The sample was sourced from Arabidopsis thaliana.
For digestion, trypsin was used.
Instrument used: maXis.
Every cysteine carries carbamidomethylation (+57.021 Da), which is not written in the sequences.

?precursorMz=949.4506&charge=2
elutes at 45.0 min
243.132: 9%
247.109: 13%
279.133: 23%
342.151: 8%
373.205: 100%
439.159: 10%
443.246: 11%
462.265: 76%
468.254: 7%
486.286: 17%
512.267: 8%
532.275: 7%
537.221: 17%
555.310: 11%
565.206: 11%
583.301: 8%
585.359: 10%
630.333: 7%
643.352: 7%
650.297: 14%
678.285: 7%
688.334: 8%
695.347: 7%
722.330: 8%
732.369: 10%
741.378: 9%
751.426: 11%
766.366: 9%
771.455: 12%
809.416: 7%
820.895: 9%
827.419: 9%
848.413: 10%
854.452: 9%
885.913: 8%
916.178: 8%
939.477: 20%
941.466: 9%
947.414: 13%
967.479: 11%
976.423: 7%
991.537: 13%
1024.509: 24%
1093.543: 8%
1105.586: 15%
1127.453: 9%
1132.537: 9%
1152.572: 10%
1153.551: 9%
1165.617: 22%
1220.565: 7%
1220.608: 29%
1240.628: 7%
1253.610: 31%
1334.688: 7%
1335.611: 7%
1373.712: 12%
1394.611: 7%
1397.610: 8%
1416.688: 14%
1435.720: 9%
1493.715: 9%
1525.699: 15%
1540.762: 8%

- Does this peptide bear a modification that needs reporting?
  No, nothing to report.

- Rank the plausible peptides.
  AGEFCLDNGYSVVLPEK, 99%

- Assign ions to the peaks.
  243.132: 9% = unassigned
247.109: 13% = unassigned
279.133: 23% = unassigned
342.151: 8% = unassigned
373.205: 100% = y3
439.159: 10% = unassigned
443.246: 11% = unassigned
462.265: 76% = unassigned
468.254: 7% = unassigned
486.286: 17% = y4
512.267: 8% = unassigned
532.275: 7% = unassigned
537.221: 17% = unassigned
555.310: 11% = unassigned
565.206: 11% = b5
583.301: 8% = unassigned
585.359: 10% = y5
630.333: 7% = unassigned
643.352: 7% = unassigned
650.297: 14% = unassigned
678.285: 7% = b6
688.334: 8% = unassigned
695.347: 7% = unassigned
722.330: 8% = unassigned
732.369: 10% = unassigned
741.378: 9% = unassigned
751.426: 11% = unassigned
766.366: 9% = unassigned
771.455: 12% = y7
809.416: 7% = unassigned
820.895: 9% = y14 2+
827.419: 9% = unassigned
848.413: 10% = unassigned
854.452: 9% = unassigned
885.913: 8% = unassigned
916.178: 8% = unassigned
939.477: 20% = unassigned
941.466: 9% = unassigned
947.414: 13% = unassigned
967.479: 11% = unassigned
976.423: 7% = unassigned
991.537: 13% = y9
1024.509: 24% = unassigned
1093.543: 8% = unassigned
1105.586: 15% = y10
1127.453: 9% = b10
1132.537: 9% = unassigned
1152.572: 10% = unassigned
1153.551: 9% = unassigned
1165.617: 22% = unassigned
1220.565: 7% = unassigned
1220.608: 29% = y11
1240.628: 7% = unassigned
1253.610: 31% = unassigned
1334.688: 7% = unassigned
1335.611: 7% = unassigned
1373.712: 12% = unassigned
1394.611: 7% = b13-H2O
1397.610: 8% = unassigned
1416.688: 14% = unassigned
1435.720: 9% = unassigned
1493.715: 9% = y13
1525.699: 15% = b14
1540.762: 8% = unassigned

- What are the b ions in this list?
  b5, b6, b10 and b14.

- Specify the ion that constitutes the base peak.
  At m/z 373.205 the ion is y3, which denotes the last 3 residues (PEK), charge 1+.

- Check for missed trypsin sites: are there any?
  No missed sites.

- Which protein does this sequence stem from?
  Long chain acyl-CoA synthetase 6, peroxisomal (LACS6, Q8LPS1), residues 39 to 55 (not unique: other genes encoding it, 1).